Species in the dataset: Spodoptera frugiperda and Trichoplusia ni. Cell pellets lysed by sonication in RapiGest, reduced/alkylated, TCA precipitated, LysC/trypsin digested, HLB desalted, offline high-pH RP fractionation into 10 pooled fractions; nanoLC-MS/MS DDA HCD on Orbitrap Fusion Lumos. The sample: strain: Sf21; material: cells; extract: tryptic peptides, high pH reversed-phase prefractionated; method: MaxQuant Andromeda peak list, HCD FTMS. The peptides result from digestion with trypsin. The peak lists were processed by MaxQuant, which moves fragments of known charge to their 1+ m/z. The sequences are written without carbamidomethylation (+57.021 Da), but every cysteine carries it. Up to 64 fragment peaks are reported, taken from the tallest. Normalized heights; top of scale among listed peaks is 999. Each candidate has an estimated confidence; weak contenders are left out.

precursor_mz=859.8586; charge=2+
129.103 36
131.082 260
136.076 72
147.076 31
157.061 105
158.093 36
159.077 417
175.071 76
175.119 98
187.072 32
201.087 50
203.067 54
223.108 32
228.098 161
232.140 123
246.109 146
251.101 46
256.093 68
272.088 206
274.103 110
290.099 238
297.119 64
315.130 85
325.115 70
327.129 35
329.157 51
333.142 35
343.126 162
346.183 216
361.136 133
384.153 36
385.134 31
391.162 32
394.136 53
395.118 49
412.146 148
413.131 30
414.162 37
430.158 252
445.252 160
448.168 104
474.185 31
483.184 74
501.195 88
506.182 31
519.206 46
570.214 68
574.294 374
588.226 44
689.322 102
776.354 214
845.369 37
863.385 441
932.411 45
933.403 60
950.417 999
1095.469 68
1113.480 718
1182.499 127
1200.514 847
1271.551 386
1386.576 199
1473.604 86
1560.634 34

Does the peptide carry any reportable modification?
Negative.

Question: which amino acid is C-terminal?
R (arginine).

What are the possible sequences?
SASSDASYSSSDEVNGR
ID confidence: 99%

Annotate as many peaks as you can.
| m/z | ion |
|---|---|
| 175.119 | y1 |
| 232.140 | y2 |
| 346.183 | y3 |
| 445.252 | y4 |
| 574.294 | y5 |
| 689.322 | y6 |
| 776.354 | y7 |
| 863.385 | y8 |
| 950.417 | y9 |
| 1113.480 | y10 |
| 1200.514 | y11 |
| 1271.551 | y12 |
| 1386.576 | y13 |
| 1473.604 | y14 |
| 1560.634 | y15 |
| 159.077 | b2 |
| 246.109 | b3 |
| 333.142 | b4 |
| 448.168 | b5 |
| 519.206 | b6 |
| 158.093 | y1-NH3 |
| 329.157 | y3-NH3 |
| 845.369 | y8-H2O |
| 932.411 | y9-H2O |
| 1095.469 | y10-H2O |
| 1182.499 | y11-H2O |
| 228.098 | b3-H2O |
| 315.130 | b4-H2O |
| 430.158 | b5-H2O |
| 501.195 | b6-H2O |
| 588.226 | b7-H2O |
| 131.082 | a2 |
| 147.076 | internal-SS-CO |
| 157.061 | internal-SS-H2O |
| 175.071 | internal-SS |
| 187.072 | internal-DA |
| 203.067 | internal-SD |
| 223.108 | internal-SY-CO |
| 251.101 | internal-SY |
| 256.093 | internal-SDA-H2O |
| 272.088 | internal-SSD-H2O |
| 274.103 | internal-SDA |
| 290.099 | internal-SSD |
| 361.136 | internal-ASSD |
| 136.076 | imm. Y |

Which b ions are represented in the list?
b2, b3, b4, b5 and b6.